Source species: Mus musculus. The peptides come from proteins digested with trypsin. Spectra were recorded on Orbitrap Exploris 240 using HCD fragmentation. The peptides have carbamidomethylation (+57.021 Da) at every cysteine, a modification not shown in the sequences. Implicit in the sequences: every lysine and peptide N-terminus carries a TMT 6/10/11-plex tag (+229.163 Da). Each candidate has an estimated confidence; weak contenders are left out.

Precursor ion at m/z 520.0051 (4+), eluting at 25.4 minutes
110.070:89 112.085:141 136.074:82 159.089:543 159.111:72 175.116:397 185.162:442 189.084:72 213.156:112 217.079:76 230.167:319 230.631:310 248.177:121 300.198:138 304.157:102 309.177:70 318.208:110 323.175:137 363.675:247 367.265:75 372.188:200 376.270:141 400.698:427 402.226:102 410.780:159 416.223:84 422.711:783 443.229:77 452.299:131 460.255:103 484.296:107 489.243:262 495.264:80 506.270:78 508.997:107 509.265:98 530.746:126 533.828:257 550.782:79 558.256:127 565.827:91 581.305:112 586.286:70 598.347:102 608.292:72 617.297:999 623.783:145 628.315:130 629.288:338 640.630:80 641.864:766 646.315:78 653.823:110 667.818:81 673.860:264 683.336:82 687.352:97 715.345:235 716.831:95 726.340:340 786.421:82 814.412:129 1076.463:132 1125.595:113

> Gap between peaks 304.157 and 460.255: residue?
The gap is 156.098, which matches arginine (R), residue mass 156.101.

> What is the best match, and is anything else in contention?
SGDRSVWTDTPADRER (99%)

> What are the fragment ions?
175.116 is y1; 304.157 is y2; 460.255 is y3; 230.631 is y3²⁺; 646.315 is y5; 372.188 is y6²⁺; 422.711 is y7²⁺; 530.746 is y9²⁺; 623.783 is y10²⁺; 716.831 is y12²⁺; 489.243 is b3; 323.175 is b4²⁺; 416.223 is b6²⁺; 509.265 is b7²⁺; 617.297 is b9²⁺; 667.818 is b10²⁺; 443.229 is y3-NH3; 558.256 is y4-NH3; 629.288 is y5-NH3; 726.340 is y6-NH3; 363.675 is y6-NH3²⁺; 628.315 is b4-NH3; 715.345 is b5-NH3; 814.412 is b6-NH3; 550.782 is b8-H2O²⁺; 608.292 is b9-H2O²⁺; 189.084 is internal TD-CO; 217.079 is internal TD; 112.085 is Imm-R-NH3; 159.089 is Imm-W; 230.167 is cleaved tag

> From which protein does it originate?
GPALPP motifs-containing protein 1 (Gpalpp1, Q69ZC8), residues 223 to 238.